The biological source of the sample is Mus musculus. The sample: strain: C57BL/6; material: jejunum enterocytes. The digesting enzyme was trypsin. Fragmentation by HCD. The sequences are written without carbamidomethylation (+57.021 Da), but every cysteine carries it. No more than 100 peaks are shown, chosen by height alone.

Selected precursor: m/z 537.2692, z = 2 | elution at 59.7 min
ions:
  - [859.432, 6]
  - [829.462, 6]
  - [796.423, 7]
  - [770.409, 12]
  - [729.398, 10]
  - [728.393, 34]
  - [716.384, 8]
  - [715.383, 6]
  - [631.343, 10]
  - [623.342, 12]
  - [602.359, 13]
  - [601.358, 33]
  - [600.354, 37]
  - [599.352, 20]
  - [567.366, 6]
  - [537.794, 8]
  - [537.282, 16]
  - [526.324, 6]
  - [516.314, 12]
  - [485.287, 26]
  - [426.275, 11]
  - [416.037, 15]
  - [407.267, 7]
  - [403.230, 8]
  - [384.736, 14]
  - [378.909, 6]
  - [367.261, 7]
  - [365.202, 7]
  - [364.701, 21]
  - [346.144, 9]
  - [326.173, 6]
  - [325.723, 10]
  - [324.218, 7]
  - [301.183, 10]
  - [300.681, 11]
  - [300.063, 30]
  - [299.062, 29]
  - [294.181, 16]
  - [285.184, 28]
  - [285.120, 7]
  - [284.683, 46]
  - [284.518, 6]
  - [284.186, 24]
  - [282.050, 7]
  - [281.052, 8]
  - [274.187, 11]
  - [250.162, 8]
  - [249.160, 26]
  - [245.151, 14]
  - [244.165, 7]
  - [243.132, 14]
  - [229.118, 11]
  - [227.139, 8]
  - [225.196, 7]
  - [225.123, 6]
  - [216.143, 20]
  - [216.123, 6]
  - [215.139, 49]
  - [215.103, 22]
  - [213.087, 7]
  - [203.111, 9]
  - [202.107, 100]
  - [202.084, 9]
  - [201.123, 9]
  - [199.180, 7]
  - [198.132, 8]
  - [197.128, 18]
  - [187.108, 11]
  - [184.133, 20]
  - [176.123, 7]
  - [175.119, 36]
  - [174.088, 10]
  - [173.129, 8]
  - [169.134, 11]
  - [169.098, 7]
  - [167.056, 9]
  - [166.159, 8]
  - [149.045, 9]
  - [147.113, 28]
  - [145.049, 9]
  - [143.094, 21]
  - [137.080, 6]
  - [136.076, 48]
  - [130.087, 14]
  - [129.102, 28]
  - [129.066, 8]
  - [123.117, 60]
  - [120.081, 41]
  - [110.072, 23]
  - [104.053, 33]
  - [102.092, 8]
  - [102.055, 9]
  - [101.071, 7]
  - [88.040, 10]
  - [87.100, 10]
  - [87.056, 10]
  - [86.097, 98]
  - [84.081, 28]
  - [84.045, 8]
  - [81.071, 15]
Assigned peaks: 84.045 immonium E-H2O; 86.097 immonium L/I; 87.100 immonium L/I M+1; 88.040 immonium D; 102.055 immonium E; 104.053 immonium M; 175.119 y1; 176.123 y1 M+1; 187.108 a2; 215.103 b2; 274.187 y2; 346.144 b3; 364.701 y6(2+); 365.202 y6(2+) M+1; 403.230 y3; 516.314 y4; 631.343 y5; 728.393 y6; 729.398 y6 M+1; 859.432 y7
Sequence: VDMPDLEVR 0.99
Elemental formula: C45H76N12O16S
Calculated monoisotopic mass: 1072.5223 Da
Mass error: +1.4 ppm
Share of listed intensity explained: 22%
Protein match: Interferon induced protein with tetratricpeptide repeats 1B like 1 (Ifit1bl1, E9PXF7)
Protein's organism: Mus musculus
Order not fixed by the main ion series: V1-D2